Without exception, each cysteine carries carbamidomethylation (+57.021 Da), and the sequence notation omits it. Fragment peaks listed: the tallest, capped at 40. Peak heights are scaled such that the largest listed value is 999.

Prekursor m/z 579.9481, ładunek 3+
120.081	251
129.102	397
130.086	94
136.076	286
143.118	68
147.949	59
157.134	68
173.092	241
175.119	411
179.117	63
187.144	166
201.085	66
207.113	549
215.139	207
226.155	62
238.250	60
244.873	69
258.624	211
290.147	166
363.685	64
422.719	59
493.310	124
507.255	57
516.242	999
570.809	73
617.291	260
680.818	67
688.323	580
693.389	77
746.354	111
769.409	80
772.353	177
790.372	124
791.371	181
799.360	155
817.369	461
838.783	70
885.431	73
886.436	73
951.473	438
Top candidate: EATKNYTIEATPEDR
Est. probability: 0.99
PTMs: none | Elemental formula: C73H116N20O29 | Mass error: +0.4 ppm | Matched intensity: 56% | Bond coverage: 7 of 14 | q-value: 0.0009 | Neutral mass: 1736.822 Da
Explained peaks: 175.119 -> y1; 290.147 -> y2; 516.242 -> y4; 258.624 -> y4²⁺; 617.291 -> y5; 688.323 -> y6; 817.369 -> y7; 201.085 -> b2; 799.360 -> y7-H2O; 507.255 -> y9-H2O²⁺; 790.372 -> b7-H2O; 173.092 -> a2; 187.144 -> TI-CO internal; 215.139 -> TI internal; 136.076 -> imm Y

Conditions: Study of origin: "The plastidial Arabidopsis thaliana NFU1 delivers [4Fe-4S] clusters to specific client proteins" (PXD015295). Material from Arabidopsis thaliana was analysed. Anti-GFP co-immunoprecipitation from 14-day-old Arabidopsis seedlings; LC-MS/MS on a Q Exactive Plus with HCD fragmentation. The sample: material: seedlings; time: 14 days; extract: anti-GFP co-immunoprecipitate. The proteins had been digested by trypsin. These are deconvoluted peaks, so an ion of higher charge, the precursor included, can appear at its 1+ m/z.